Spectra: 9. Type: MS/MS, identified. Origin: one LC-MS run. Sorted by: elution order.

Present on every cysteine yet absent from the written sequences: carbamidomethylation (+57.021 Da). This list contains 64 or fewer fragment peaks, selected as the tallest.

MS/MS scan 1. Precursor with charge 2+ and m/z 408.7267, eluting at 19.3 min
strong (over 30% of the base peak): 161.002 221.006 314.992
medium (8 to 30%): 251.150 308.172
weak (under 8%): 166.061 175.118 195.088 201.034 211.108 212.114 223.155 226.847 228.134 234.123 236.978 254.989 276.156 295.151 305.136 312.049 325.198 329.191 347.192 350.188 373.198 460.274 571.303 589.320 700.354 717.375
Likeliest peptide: VQELAEK
Probability correct: 90%
Also possible: n/a
Protein match: Proline--tRNA ligase (proS, Q8X8W2) | Precursor neutral mass: 815.439 Da | Order not shown by the fragments: E6-K7
Assignments:
- 211.108: b2-17
- 228.134: b2
- 276.156: y2
- 347.192: y3
- 350.188: y6-18^2
- 460.274: y4
- 571.303: y5-18
- 589.320: y5
- 700.354: y6-17
- 717.375: y6

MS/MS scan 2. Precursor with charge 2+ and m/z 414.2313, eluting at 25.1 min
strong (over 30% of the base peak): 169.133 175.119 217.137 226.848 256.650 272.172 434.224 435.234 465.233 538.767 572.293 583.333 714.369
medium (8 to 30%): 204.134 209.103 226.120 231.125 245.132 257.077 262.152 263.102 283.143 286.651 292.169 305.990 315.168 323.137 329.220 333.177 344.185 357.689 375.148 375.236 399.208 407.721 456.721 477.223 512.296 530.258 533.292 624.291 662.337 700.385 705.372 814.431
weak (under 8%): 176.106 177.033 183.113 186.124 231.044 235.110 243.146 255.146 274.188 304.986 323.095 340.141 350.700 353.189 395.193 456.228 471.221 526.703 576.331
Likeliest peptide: IMAHLSR
Probability correct: 99%
Also possible: n/a
Protein match: DNA polymerase I (polA, P00582) | Precursor neutral mass: 826.448 Da | Order not shown by the fragments: none
Assignments:
- 175.119: y1
- 217.137: a2
- 245.132: b2
- 256.650: y4^2
- 262.152: y2
- 292.169: y5^2
- 340.141: int. MAH
- 357.689: y6^2
- 375.236: y3
- 512.296: y4
- 583.333: y5
- 714.369: y6
Another precursor seems to contribute: YFDNKHYPR (3+), giving y2 272.172, y3 435.234, y4 572.293, y5 700.385, y6 814.431

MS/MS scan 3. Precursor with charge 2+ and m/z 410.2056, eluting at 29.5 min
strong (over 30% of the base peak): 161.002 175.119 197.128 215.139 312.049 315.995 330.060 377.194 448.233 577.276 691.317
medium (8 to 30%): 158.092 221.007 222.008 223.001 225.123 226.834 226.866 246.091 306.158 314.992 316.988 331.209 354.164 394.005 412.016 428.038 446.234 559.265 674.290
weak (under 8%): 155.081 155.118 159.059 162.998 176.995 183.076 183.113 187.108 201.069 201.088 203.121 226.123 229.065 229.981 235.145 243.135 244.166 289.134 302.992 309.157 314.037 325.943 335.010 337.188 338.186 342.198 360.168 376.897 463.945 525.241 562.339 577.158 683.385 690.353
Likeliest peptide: ELEAAMR
Probability correct: 99%
Also possible: n/a
Protein match: Cysteine desulfurase IscS (iscS, P0A6B9) | Precursor neutral mass: 818.397 Da | Order not shown by the fragments: none
Assignments:
- 158.092: y1-17
- 175.119: y1
- 215.139: a2
- 225.123: b2-18
- 243.135: b2
- 289.134: y2-17
- 306.158: y2
- 354.164: b3-18
- 360.168: y3-17
- 377.194: y3
- 448.233: y4
- 559.265: y5-18
- 577.276: y5
- 690.353: y6

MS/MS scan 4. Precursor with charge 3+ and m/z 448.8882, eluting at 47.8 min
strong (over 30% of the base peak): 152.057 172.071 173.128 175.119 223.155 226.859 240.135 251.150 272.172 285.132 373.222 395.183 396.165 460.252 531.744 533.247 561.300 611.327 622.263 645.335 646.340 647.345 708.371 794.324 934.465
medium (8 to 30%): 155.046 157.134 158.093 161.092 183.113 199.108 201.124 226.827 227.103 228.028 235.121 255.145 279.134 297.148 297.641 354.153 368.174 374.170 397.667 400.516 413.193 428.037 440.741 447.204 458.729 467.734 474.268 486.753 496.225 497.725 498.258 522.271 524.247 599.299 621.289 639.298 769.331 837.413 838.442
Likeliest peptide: MNNFNLHTPTR
Probability correct: 90%
Also possible: n/a
Protein match: NADPH-dependent aldehyde reductase YqhD (yqhD, Q46856) | Precursor neutral mass: 1343.643 Da | Order not shown by the fragments: M1-L6, P9-T10
Assignments:
- 158.093: y1-17
- 175.119: y1
- 373.222: y3
- 474.268: y4
- 611.327: y5

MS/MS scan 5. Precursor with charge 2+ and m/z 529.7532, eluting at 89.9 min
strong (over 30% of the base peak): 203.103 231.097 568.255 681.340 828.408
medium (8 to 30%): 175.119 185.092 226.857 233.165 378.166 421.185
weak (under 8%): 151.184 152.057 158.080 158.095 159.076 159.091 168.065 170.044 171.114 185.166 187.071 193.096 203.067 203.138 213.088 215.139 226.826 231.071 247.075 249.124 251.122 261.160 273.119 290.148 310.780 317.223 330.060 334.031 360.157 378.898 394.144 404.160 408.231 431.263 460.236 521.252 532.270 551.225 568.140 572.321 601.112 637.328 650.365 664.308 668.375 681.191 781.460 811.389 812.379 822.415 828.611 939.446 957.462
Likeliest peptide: TEFLFMDR
Probability correct: 99%
Also possible: n/a
Protein match: Phosphoenolpyruvate-protein phosphotransferase (ptsI, P08839) | Precursor neutral mass: 1057.492 Da | Order not shown by the fragments: T1-E2
Assignments:
- 158.095: y1-17
- 175.119: y1
- 203.103: a2
- 213.088: b2-18
- 231.097: b2
- 233.165: int. FL-28
- 247.075: int. MD
- 261.160: int. FL
- 273.119: y2-17
- 290.148: y2
- 360.157: b3-18
- 378.166: b3
- 394.144: int. FMD
- 404.160: y3-17
- 408.231: int. FLF
- 421.185: y3
- 551.225: y4-17
- 568.255: y4
- 664.308: y5-17
- 681.340: y5
- 811.389: y6-17
- 828.408: y6
- 939.446: y7-18

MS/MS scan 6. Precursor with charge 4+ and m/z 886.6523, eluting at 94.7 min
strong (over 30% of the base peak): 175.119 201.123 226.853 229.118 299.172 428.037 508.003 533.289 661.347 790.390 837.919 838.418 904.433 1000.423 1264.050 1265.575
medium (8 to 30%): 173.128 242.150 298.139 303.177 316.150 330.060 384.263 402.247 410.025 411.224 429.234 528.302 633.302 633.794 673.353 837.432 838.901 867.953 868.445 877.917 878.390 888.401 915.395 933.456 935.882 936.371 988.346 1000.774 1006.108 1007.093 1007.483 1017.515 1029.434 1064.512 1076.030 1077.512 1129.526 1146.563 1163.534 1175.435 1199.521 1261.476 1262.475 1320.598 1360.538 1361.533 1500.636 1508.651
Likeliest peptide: VESLVPAHCEGGSIDHFFENGDELNEQMVQR
Probability correct: 90%
Also possible: n/a
Protein match: Bifunctional aspartokinase/homoserine dehydrogenase 2 (metL, P00562) | Precursor neutral mass: 3542.580 Da | Order not shown by the fragments: V1-E2, P6-D22
Assignments:
- 175.119: y1
- 201.123: a2
- 229.118: b2
- 298.139: b3-18
- 303.177: y2
- 316.150: b3
- 402.247: y3
- 411.224: b4-18
- 429.234: b4
- 528.302: b5
- 533.289: y4
- 661.347: y5
- 790.390: y6
- 904.433: y7
- 1006.108: y26^3
- 1017.515: y8
- 1129.526: y9-17
- 1146.563: y9
- 1199.521: b22^2
- 1264.050: b23^2
- 1320.598: b24^2
- 1508.651: y26^2

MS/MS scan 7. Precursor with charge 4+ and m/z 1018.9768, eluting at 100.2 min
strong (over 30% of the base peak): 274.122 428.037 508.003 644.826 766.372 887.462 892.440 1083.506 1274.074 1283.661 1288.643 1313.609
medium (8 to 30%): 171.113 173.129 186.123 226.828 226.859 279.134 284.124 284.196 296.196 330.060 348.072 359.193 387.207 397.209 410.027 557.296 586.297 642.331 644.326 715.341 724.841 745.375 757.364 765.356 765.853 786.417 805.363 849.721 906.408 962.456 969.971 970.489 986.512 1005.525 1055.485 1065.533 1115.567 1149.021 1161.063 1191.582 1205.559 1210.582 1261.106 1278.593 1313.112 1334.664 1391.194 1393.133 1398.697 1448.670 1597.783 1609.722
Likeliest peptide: VALLSGGGSGHEPMHCGYIGQGMLSGACPGEIFTSPTPDK
Probability correct: 90%
Also possible: n/a
Protein match: PEP-dependent dihydroxyacetone kinase, dihydroxyacetone-binding subunit DhaK (dhaK, P76015) | Precursor neutral mass: 4071.878 Da | Order not shown by the fragments: V1-A2, L4-E12, P13-I19, G20-G22, S25-A27, G30-E31, P36-T37, P38-K40
Assignments:
- 171.113: b2
- 284.124: int. PGE
- 284.196: b3
- 359.193: y3
- 397.209: int. PGEI
- 557.296: y5
- 644.326: y6
- 644.826: y12^2
- 724.841: y13^2
- 745.375: y7
- 892.440: y8
- 962.456: b19^2
- 1005.525: y9
- 1065.533: b12
- 1083.506: b22^2
- 1149.021: b23^2
- 1191.582: y11
- 1205.559: b24^2
- 1288.643: y12
- 1313.112: b27^2
- 1313.609: b27^2 M+1
- 1393.133: b28^2
- 1448.670: y13
Another precursor seems to contribute: ICLFTVSDDGHLVAQDPAEVTTVEGAGPR (3+), giving b2 274.122, b3 387.207, y6 586.297, y8 786.417, y9 887.462, y11 1115.567, y13 1283.661, y14 1398.697, y16 1597.783

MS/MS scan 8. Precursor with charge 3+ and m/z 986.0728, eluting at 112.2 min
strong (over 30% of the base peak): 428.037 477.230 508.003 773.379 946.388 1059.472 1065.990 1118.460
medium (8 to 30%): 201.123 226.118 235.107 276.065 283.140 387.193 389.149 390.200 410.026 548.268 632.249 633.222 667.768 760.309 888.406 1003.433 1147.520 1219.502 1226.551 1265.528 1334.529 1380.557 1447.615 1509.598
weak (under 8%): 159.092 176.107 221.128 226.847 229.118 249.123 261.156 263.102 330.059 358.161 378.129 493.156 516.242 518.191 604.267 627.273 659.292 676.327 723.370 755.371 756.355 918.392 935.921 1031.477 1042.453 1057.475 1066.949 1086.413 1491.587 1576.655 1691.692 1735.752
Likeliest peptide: FTDMHQWICDLEDFDDDPQASNEK
Probability correct: 99%
Also possible: n/a
Protein match: Protein IscX (iscX, P0C0M0) | Precursor neutral mass: 2955.197 Da | Order not shown by the fragments: F1-T2, D3-H5, N22-K24
Assignments:
- 159.092: W immonium
- 201.123: int. DL-28
- 221.128: a2
- 226.118: int. PQ
- 229.118: int. DL
- 235.107: int. DF-28
- 249.123: b2
- 263.102: int. DF
- 276.065: int. CD
- 358.161: int. DLE
- 378.129: int. DFD
- 387.193: y7^2
- 389.149: int. ICD
- 390.200: y3
- 477.230: y4
- 493.156: int. DFDD
- 518.191: int. CDLE
- 548.268: y5
- 627.273: int. PQASNE
- 632.249: b5
- 667.768: b10^2
- 676.327: y6
- 755.371: y7-18
- 756.355: y7-17
- 760.309: b6
- 773.379: y7
- 888.406: y8
- 918.392: a7
- 946.388: b7
- 1003.433: y9
- 1031.477: a8
- 1042.453: b8-17
- 1059.472: b8
- 1118.460: y10
- 1219.502: b9
- 1265.528: y11
- 1334.529: b10
- 1380.557: y12
- 1447.615: b11
- 1491.587: y13-18
- 1509.598: y13
- 1576.655: b12
- 1691.692: b13

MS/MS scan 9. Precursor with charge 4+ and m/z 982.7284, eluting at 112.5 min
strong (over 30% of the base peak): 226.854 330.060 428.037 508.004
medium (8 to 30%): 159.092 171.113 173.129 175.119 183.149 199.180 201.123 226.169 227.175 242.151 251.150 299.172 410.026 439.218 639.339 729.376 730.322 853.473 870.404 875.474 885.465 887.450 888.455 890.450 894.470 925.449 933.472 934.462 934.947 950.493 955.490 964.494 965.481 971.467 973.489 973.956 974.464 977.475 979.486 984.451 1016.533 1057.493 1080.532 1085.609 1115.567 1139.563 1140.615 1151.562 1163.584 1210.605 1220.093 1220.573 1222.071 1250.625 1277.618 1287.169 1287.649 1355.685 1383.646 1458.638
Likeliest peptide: GLQFAEDASPMAHPIRPDMVIEMNNFYTLTVYEK
Probability correct: 90%
Also possible: n/a
Protein match: Aminopeptidase N (pepN, P04825) | Precursor neutral mass: 3926.884 Da | Order not shown by the fragments: G1-L2, F4-A12, H13-N24, T28-L29, T30-V31, Y32-K34
Assignments:
- 171.113: b2
- 299.172: b3
- 439.218: y3
- 639.339: y5
- 853.473: y7
- 971.467: b26^3
- 1016.533: y8
- 1163.584: y9
- 1277.618: y10
- 1355.685: y22^2

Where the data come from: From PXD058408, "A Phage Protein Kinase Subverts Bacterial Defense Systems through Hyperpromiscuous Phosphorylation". Species: Escherichia coli. Cells were lysed in guanidinium buffer, proteins precipitated on filter plates and digested with trypsin, and phosphopeptides enriched with Fe-NTA beads. Recorded for this sample: material: cells. Protein digestion was performed with trypsin. Fragmentation was carried out by HCD.